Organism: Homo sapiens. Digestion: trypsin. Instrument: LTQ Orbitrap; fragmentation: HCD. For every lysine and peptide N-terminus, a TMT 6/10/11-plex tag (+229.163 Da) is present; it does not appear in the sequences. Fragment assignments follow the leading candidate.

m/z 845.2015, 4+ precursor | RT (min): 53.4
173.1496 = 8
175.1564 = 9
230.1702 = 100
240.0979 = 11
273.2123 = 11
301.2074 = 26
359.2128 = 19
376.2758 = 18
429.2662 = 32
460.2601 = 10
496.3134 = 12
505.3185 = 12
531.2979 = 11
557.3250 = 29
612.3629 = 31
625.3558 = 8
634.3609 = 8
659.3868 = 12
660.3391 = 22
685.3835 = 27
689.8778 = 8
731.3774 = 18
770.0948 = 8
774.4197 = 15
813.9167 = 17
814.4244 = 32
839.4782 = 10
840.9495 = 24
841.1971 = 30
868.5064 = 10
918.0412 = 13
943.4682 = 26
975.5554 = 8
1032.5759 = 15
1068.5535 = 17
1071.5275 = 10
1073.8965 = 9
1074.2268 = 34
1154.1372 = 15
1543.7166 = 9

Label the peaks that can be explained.
376.2758 -> y1 +K | 505.3185 -> y2 +E | 634.3609 -> y3 +E | 496.3134 -> y4++ +K | 625.3558 -> y6++ +EE | 689.8778 -> y7++ +E | 868.5064 -> y8++ +K | 918.0412 -> y9++ +V | 612.3629 -> y9+++ | 975.5554 -> y10++ +D | 1032.5759 -> y11++ +N | 1154.1372 -> y14++ +GSV | 301.2074 -> b1 +A | 429.2662 -> b2 +Q | 557.3250 -> b3 +Q | 685.3835 -> b4 +Q | 814.4244 -> b5 +E | 943.4682 -> b6 +E | 1071.5275 -> b7 +Q | 1543.7166 -> b12 | 273.2123 -> a1 | 840.9495 -> prec-NH3++++ | 230.1702 -> whole tag | 841.1971 -> prec-NH3++++ isotope

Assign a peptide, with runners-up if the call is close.
AQQQEEQGSVNDVKEEEKEEK
Certainty: almost certain